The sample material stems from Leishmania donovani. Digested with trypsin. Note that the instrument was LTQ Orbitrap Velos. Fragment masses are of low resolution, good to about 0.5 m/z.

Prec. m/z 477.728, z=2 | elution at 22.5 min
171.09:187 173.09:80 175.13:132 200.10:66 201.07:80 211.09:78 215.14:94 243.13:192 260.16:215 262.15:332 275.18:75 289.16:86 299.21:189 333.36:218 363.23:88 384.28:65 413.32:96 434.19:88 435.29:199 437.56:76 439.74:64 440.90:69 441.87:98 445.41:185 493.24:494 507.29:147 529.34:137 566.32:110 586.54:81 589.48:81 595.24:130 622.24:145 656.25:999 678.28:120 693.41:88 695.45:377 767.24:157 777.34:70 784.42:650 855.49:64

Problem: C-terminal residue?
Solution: Arginine, written R.

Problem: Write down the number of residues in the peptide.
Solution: 8 amino acid residues.

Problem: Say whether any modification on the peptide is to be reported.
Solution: Yes, record carbamidomethylation on C5.

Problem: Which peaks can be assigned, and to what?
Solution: 175.13 [y1 +R]; 262.15 [y2 +S]; 493.24 [y4 +C(cam)A]; 656.25 [y5 +Y]; 784.42 [y6 +Q]; 855.49 [y7 +A]; 171.09 [b2 +VA]; 299.21 [b3 +Q]; 622.24 [b5 +YC(cam)]; 693.41 [b6 +A]

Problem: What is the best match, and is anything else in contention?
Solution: VAQYC(cam)ASR, almost certain, 99%